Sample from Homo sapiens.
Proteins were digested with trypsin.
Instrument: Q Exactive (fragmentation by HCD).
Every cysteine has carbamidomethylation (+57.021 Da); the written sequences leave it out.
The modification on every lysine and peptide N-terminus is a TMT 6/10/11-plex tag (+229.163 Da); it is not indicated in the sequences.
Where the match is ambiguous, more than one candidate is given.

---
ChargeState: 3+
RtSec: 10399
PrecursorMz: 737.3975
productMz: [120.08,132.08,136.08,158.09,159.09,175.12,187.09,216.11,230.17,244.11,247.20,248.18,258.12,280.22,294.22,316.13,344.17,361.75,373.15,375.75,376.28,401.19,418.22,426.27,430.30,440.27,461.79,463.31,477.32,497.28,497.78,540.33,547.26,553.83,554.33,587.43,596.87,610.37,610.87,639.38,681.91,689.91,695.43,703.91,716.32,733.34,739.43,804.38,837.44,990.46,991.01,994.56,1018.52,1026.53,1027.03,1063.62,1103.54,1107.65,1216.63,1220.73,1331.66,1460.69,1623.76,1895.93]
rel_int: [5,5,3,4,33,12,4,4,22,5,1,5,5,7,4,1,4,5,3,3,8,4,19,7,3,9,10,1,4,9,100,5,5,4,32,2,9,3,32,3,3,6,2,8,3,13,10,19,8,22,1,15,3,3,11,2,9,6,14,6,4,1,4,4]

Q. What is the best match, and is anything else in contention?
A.
  KYEDLLWAWEGWR (confidence 99%)

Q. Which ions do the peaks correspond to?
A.
- 136.08: imm(Y)
- 158.09: y1-NH3
- 159.09: imm(W)
- 175.12: y1
- 216.11: int GW-CO
- 230.17: whole tag
- 244.11: int GW
- 258.12: int WA
- 294.22: b1^2
- 316.13: int WE
- 344.17: y2-NH3
- 373.15: int WEG
- 375.75: b2^2
- 401.19: y3-NH3
- 418.22: y3
- 440.27: b3^2
- 497.78: b4^2
- 547.26: y4
- 554.33: b5^2
- 587.43: b1
- 610.87: b6^2
- 703.91: b7^2
- 716.32: y5-NH3
- 733.34: y5
- 739.43: b8^2
- 804.38: y6
- 990.46: y7
- 994.56: b4
- 1103.54: y8
- 1107.65: b5
- 1216.63: y9
- 1220.73: b6
- 1331.66: y10
- 1460.69: y11
- 1623.76: y12

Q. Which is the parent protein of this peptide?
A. Angiotensin-converting enzyme (ACE, P12821), residues 779 to 791.

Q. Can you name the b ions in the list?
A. b1, b2, b3, b4, b5, b6, b7 and b8.